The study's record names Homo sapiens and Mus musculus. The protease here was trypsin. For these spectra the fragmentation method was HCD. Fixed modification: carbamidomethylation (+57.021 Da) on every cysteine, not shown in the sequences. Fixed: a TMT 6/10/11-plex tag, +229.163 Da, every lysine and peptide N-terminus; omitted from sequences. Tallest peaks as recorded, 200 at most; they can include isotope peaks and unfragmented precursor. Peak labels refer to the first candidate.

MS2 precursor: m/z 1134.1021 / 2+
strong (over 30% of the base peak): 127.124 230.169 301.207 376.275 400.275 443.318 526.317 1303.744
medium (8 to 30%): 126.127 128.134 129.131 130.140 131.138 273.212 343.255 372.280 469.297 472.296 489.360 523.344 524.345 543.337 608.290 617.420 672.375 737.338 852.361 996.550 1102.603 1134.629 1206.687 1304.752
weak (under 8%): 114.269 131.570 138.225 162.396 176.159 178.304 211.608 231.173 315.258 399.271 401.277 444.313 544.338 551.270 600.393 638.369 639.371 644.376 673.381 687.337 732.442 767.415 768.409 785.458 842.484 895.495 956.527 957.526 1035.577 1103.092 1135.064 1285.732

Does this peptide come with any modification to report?
Yes, record oxidation on M8.

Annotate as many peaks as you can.
376.275 is y1 +K | 523.344 is y2 +F | 638.369 is y3 +D | 767.415 is y4 +E | 343.255 is b1 +L | 472.296 is b2 +E | 543.337 is b3 +A | 672.375 is b4 +E | 785.458 is b5 +L | 842.484 is b6 +G | 956.527 is b7 +N | 315.258 is a1 | 230.169 is intact tag | 126.127 is reporter ion | 127.124 is reporter ion | 128.134 is reporter ion | 129.131 is reporter ion | 130.140 is reporter ion | 131.138 is reporter ion | 231.173 is intact tag iso1 | 524.345 is y2 iso1 | 544.338 is b3 iso1 | 673.381 is b4 iso1 | 957.526 is b7 iso1

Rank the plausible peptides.
LEAELGNM[Oxidation]QGLVEDFK - 99%

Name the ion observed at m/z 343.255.
mz=343.255; ion=b1; description=the first residue (L), charge 1+

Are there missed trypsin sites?
It has none.